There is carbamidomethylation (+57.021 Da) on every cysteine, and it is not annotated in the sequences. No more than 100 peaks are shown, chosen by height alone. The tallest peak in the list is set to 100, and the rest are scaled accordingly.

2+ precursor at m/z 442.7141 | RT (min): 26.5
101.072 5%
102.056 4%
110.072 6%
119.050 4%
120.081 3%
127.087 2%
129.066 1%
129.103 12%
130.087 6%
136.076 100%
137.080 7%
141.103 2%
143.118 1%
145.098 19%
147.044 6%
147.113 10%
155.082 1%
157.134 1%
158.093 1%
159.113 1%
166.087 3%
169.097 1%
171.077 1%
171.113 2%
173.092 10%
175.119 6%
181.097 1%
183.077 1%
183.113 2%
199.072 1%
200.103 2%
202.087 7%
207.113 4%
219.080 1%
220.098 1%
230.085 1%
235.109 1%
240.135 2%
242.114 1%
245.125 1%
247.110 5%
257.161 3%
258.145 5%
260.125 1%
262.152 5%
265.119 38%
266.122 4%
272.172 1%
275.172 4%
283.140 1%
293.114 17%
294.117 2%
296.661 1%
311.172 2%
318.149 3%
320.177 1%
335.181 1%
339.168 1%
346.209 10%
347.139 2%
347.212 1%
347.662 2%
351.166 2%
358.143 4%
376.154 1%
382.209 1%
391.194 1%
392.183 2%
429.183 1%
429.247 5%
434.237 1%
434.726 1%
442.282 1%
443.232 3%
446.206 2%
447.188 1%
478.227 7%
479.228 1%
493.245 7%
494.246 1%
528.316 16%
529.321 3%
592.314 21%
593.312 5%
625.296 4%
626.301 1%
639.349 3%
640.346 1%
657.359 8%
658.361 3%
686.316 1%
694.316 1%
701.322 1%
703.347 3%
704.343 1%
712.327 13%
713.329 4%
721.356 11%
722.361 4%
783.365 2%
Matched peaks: 147.113 is y1 +K, 275.172 is y2 +Q, 346.209 is y3 +A, 493.245 is y4 +M(+15.99), 592.314 is y5 +V, 296.661 is y5^2, 721.356 is y6 +E, 293.114 is b2 +YE, 392.183 is b3 +V, 129.103 is y1-H2O, 130.087 is y1-NH3, 257.161 is y2-H2O, 258.145 is y2-NH3, 429.247 is y4-CH4SO, 528.316 is y5-CH4SO, 657.359 is y6-CH4SO, 703.347 is y6-H2O, 265.119 is a2, 200.103 is internal-AQ, 219.080 is internal-M(+15.99)A, 247.110 is internal-VM(+15.99), 318.149 is internal-VM(+15.99)A, 347.139 is internal-M(+15.99)AQ, 358.143 is internal-EVM(+15.99)-H2O, 376.154 is internal-EVM(+15.99), 446.206 is internal-VM(+15.99)AQ, 101.072 is imm Q, 102.056 is imm E, 136.076 is imm Y, 137.080 is imm Y+i, 266.122 is a2+i, 294.117 is b2+i, 347.212 is y3+i, 494.246 is y4+i, 529.321 is y5-CH4SO+i, 593.312 is y5+i, 658.361 is y6-CH4SO+i, 722.361 is y6+i
Top hit: YEVM(+15.99)AQK
Posterior probability: 99%
Other possibilities: none found
PTMs: oxidation on M4
Molecular formula: C38H61N9O13S
Calculated monoisotopic mass: 883.4110 Da
Share of listed intensity explained: 67%
Backbone bonds with an ion: 6 of 6
From protein: Keratin, type I cytoskeletal 20 (KRT20, P35900)
Position in protein: 246-252
Organism: Homo sapiens
Observed mass: 883.414 Da
Order taken from the database: none

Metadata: The sample material stems from Homo sapiens. Sample conditions: material: colorectal tissue, microdissected cells (FFPE); clinical group: adenoma. Peptides were produced with trypsin as the protease. The peptide ions were fragmented by HCD.